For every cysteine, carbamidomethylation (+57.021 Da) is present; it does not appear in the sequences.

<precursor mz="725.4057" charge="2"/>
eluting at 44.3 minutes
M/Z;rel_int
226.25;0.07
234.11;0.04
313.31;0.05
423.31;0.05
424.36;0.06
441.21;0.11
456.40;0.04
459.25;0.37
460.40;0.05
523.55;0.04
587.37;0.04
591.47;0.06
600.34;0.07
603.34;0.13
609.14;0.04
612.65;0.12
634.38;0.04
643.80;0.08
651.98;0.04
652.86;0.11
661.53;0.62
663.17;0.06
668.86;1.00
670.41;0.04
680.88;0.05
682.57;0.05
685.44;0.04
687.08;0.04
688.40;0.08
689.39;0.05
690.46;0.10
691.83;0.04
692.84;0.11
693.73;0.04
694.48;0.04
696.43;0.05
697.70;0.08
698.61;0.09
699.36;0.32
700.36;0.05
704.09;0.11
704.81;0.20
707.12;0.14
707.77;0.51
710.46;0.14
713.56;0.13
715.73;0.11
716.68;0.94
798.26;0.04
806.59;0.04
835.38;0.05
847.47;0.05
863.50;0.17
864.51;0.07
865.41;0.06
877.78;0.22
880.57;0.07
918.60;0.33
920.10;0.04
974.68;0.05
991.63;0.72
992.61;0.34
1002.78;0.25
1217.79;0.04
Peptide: RAPMFIFKPQSK 99%
PTMs: none; Precursor mass error: +0.4 ppm; Explained intensity: 39%; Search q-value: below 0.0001; Protein: Myotilin (Myot, Q9JIF9); Residues: 345-356; Organism: Mus musculus; Precursor neutral mass: 1448.797 Da; Stretches of unproven order: R1-M4, I6-F7, P9-Q10, S11-K12
Fragment matches: 234.11 = y2, 459.25 = y4, 587.37 = y5, 847.47 = y7, 424.36 = y7++, 456.40 = b4, 603.34 = b5, 863.50 = b7, 991.63 = b8, 441.21 = y4-H2O, 699.36 = b6-NH3, 974.68 = b8-NH3, 688.40 = a6, 716.68 = parent-H2O++, 460.40 = y4 iso1, 700.36 = b6-NH3 iso1, 864.51 = b7 iso1, 992.61 = b8 iso1

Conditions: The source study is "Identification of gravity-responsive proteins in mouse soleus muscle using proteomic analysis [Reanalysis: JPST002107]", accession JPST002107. Source species: Mus musculus. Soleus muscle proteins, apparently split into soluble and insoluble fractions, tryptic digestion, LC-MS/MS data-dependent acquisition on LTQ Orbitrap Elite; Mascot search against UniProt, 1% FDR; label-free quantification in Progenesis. The protease here was trypsin. Spectra were acquired on LTQ Orbitrap Elite. Expect fragment mass errors of up to 0.5 m/z.